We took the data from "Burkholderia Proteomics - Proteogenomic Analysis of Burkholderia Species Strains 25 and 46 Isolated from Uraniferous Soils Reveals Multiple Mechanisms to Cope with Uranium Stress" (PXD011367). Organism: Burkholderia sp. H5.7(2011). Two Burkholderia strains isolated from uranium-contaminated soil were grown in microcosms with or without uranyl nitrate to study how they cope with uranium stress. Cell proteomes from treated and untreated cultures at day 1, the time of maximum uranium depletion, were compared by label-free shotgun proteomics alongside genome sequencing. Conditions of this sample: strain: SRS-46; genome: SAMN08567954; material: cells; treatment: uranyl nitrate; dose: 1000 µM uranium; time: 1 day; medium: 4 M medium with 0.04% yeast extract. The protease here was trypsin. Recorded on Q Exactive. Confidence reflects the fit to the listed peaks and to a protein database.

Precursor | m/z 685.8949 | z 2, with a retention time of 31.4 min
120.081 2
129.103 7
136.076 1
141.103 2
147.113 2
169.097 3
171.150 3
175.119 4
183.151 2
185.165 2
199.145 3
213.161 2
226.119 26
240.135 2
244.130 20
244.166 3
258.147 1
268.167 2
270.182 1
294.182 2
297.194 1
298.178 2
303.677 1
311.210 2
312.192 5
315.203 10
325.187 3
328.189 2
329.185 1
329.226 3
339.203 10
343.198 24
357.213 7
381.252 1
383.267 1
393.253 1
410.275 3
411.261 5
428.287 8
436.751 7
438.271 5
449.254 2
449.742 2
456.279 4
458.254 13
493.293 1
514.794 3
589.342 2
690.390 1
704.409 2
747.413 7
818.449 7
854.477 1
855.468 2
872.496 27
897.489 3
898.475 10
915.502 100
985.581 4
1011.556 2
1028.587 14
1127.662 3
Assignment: GSVVLPAGTGK(+43.01)SVR (85%)
Mods: carbamylation on K11
Molecular formula: C58H103N19O19
Calculated mass: 1369.7678 Da
Explained intensity: 74%
Bond coverage: 8 of 13
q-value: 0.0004
Annotation:
- internal PA-CO, 141.103
- internal PA, 169.097
- internal VV-CO, 171.150
- y(1), 175.119
- internal VL-CO, 185.165
- internal VV, 199.145
- internal VL, 213.161
- b(3)-H2O, 226.119
- b(3), 244.130
- a(4), 315.203
- b(4)-H2O, 325.187
- internal LPAG, 339.203
- b(4), 343.198
- internal VLPA, 381.252
- a(5), 428.287
- b(5)-H2O, 438.271
- y(9)-H2O^2, 449.254
- y(9)-NH3^2, 449.742
- b(5), 456.279
- y(9)^2, 458.254
- y(10)^2, 514.794
- y(5), 589.342
- y(6), 690.390
- y(7), 747.413
- y(8), 818.449
- y(9)-H2O, 897.489
- y(9)-NH3, 898.475
- y(9), 915.502
- y(10)-NH3, 1011.556
- y(10), 1028.587
- y(11), 1127.662